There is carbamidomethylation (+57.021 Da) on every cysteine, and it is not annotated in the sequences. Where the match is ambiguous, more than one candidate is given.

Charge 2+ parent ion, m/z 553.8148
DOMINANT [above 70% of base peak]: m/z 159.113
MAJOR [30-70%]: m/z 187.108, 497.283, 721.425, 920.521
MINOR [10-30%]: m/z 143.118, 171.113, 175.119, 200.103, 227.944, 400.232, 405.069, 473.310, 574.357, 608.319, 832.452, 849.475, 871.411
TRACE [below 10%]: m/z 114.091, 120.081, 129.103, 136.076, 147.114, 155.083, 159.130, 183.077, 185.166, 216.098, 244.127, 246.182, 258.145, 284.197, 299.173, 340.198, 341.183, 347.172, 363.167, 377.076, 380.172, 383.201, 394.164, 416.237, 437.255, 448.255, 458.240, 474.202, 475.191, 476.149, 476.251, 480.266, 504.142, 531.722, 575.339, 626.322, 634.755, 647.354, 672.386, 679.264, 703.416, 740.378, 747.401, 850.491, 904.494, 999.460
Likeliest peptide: SVAQFTGGIVK
Probability correct: 0.99
Modified residues: none | Precursor error: +1.7 ppm | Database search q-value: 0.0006 | Observed mass: 1105.615 Da | Order not fixed by the main ion series: S1-V2, G7-I9
Fragment ions: 120.081 immonium F, 129.103 y1-H2O+, 143.118 internal VA-CO, 147.114 y1+, 159.113 a2+, 171.113 internal VA, 187.108 b2+, 200.103 internal AQ, 216.098 internal TGG, 246.182 y2+, 258.145 b3+, 299.173 internal VAQ, 347.172 internal AQF, 363.167 internal FTGG, 416.237 y8-H2O++, 473.310 y5+, 574.357 y6+, 703.416 y7-H2O+, 721.425 y7+, 832.452 y8-NH3+, 920.521 y9+

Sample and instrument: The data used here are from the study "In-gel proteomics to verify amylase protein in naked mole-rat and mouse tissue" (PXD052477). The study's record names Mus musculus and Heterocephalus glaber. Conditions of this sample: extract: in-gel tryptic digest. Peptides were produced with trypsin as the protease. The measurements used Orbitrap Exploris 480 as the mass spectrometer and HCD for fragmentation.